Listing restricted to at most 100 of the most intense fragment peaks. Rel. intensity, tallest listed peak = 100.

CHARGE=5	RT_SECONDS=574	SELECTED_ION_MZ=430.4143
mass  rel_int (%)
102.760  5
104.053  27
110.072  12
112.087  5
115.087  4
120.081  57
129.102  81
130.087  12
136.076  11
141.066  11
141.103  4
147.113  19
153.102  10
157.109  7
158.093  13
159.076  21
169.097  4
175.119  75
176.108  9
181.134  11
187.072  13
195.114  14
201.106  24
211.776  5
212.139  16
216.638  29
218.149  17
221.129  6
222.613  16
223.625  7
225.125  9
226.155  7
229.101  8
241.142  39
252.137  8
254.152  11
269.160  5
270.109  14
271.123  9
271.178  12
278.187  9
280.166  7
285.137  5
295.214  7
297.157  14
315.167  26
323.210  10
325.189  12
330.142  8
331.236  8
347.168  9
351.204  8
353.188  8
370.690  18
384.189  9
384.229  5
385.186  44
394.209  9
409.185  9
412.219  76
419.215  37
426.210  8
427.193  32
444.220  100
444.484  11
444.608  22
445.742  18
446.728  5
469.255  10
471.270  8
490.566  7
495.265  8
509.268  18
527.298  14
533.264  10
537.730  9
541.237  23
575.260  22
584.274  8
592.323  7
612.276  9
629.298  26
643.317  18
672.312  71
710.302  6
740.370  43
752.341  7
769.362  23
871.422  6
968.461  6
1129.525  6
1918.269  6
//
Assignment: DAKPPMPGDRDAKPPMPGDR
Confidence: 0.99
Runners-up: none found
Modified residues: none
Precursor error: +4.6 ppm
Share of listed intensity explained: 49%
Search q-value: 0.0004
Measured neutral mass: 2147.035 Da
Assignments:
mz,ion
175.119,y1
347.168,y3
444.220,y4
222.613,y4(2+)
575.260,y5
672.312,y6
769.362,y7
385.186,y7(2+)
187.072,b2
315.167,b3
412.219,b4
509.268,b5
533.264,b10(2+)
157.109,y1-18
158.093,y1-17
330.142,y3-17
426.210,y4-18
427.193,y4-17
752.341,y7-17
297.157,b3-18
394.209,b4-18
159.076,a2
195.114,internal PP
201.106,internal PM-28
226.155,internal KP
229.101,internal PM
270.109,internal PGD
323.210,internal KPP
471.270,internal RDAK
541.237,internal PGDRD
612.276,internal PGDRDA
104.053,imm(M)
112.087,imm(R-17)

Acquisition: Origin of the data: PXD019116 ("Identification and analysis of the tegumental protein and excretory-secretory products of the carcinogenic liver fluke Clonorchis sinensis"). Species listed for the study: Rattus norvegicus and Clonorchis sinensis. Proteome characterisation of adult Clonorchis sinensis liver flukes, a carcinogenic parasite, to find excretory-secretory products, tegument proteins and outer surface proteins. Three fractions were each analysed once: 6-h culture supernatant, sequentially extracted tegument, and surface-biotinylated proteins purified by streptavidin. Proteins in urea lysis buffer were acetone precipitated, reduced, alkylated and trypsin digested, then desalted on Strata X SPE. NanoLC (EASY-nLC 1000, C18) coupled to an LTQ Orbitrap Elite, data-dependent top-20 HCD. Conditions of this sample: time: adult stage. Proteolytic enzyme: trypsin. Measured on LTQ Orbitrap Elite.